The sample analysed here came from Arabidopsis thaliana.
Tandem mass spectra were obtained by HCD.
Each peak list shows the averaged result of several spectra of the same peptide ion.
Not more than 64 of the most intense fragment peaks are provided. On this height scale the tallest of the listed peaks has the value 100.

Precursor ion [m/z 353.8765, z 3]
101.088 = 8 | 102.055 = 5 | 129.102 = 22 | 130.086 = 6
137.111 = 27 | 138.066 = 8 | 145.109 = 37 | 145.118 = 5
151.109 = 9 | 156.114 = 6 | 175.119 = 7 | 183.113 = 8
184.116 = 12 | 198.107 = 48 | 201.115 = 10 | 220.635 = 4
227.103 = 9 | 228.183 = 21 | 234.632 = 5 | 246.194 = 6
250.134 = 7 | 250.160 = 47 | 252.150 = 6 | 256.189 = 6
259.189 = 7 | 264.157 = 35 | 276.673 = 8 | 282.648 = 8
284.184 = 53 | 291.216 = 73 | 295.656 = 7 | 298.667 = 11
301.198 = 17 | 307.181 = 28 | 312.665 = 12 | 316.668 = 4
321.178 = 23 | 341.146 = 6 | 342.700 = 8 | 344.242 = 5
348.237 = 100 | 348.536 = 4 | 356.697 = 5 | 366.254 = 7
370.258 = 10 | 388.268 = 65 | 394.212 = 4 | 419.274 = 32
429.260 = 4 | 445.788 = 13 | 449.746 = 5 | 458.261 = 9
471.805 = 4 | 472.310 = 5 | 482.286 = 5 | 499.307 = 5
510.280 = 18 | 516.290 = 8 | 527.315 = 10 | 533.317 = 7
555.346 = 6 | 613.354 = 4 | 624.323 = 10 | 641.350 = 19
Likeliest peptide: [+144.1021]-RPENAGK[+144.1021] - 99%
PTMs: an iTRAQ 4-plex tag on the N-terminus and an iTRAQ 4-plex tag on K7; Elemental formula: C39[13C]6H78N14[15N]2O13; Monoisotopic mass: 1058.6076 Da; Intensity explained: 41%; Bond coverage: 5 of 6
Annotated peaks: y1 +K[+144.1021] 291.216, y2 +G 348.237, y3 +A 419.274, y4 +N 533.317, b1^2+ +[+144.1021]-R 151.109, b3^2+ +PE 264.157, b4 +N 641.350, b4^2+ 321.178, b5^2+ +A 356.697, y4-NH3 516.290, b3-NH3 510.280, b4-NH3 624.323, b4-NH3^2+ 312.665, a3 499.307, a4 613.354, int. PEN 341.146, immonium E 102.055, cleaved tag 145.109